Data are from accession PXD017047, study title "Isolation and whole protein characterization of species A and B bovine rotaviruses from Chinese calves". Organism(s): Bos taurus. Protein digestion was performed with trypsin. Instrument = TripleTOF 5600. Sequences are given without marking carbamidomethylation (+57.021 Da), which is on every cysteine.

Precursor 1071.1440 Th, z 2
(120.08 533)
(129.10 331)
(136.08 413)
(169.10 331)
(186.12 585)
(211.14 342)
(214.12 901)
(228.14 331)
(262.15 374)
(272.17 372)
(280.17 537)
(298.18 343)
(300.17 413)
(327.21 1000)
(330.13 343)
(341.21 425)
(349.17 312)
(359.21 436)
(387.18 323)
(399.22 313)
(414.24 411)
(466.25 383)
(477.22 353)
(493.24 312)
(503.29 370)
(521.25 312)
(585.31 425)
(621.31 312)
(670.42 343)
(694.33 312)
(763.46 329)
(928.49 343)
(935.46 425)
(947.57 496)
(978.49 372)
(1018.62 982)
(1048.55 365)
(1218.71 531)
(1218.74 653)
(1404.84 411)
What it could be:
  NVILSPLSVSIALAFLSLGAR (90%)
Modifications: none
Theoretical neutral mass: 2140.2620 Da
Error: +5.4 ppm
Explained intensity: 35%
Bond coverage: 8 of 20
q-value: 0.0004
Order not shown by the fragments: N1-V2, L4-L7, S8-V9, S10-I11, L13-A14, F15-L16, S17-R21
Assigned peaks:
503.29: y5
763.46: y7
947.57: y9
1018.62: y10
1218.71: y12
1404.84: y14
214.12: b2
327.21: b3
186.12: a2
120.08: immonium F